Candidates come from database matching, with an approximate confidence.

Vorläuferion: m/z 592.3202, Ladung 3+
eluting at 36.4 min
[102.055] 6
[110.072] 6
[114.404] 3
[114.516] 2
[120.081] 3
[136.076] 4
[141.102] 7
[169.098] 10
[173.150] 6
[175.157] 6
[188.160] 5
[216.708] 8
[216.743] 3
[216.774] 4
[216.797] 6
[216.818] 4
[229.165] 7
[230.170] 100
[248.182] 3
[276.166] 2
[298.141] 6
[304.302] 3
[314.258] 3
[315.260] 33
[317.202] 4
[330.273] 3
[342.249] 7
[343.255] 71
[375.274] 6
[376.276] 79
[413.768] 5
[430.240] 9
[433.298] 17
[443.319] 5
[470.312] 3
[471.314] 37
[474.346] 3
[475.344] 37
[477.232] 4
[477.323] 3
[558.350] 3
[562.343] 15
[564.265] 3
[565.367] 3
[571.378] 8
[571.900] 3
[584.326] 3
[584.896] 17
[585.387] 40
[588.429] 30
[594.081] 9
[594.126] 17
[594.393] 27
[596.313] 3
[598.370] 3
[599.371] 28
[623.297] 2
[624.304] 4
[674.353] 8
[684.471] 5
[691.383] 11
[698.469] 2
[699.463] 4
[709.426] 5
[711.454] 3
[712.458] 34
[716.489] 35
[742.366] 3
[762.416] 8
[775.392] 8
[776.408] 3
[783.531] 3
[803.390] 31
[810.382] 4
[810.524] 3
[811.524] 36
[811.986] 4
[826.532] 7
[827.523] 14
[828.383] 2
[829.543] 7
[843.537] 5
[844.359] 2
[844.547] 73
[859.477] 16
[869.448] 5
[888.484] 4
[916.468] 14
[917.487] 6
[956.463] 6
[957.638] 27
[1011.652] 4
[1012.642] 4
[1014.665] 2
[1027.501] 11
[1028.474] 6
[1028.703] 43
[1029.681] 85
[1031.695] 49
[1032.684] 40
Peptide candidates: {"(tmt)-WGSNELPAEEGK(tmt)": 0.90}
Theoretical neutral mass: 1773.9303 Da | Share of listed intensity explained: 23% | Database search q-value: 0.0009 | Protein's organism: Rattus norvegicus | Precursor neutral mass: 1773.939 Da
Peak annotations:
m/z 102.055: imm. E
m/z 230.170: intact tag
m/z 376.276: y1
m/z 430.240: y6^2
m/z 433.298: y2
m/z 562.343: y3
m/z 674.353: b4
m/z 691.383: y4
m/z 762.416: y5
m/z 775.392: a5
m/z 803.390: b5
m/z 859.477: y6
m/z 888.484: a6
m/z 916.468: b6

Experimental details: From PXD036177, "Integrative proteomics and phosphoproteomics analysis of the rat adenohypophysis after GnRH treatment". The biological source of the sample is Rattus norvegicus. Recorded for this sample: material: adenohypophysis; multiplexed conditions: negative control and GnRH (gonadorelin) treated. The peptides result from digestion with trypsin. MS/MS on Q Exactive HF, fragmentation by HCD.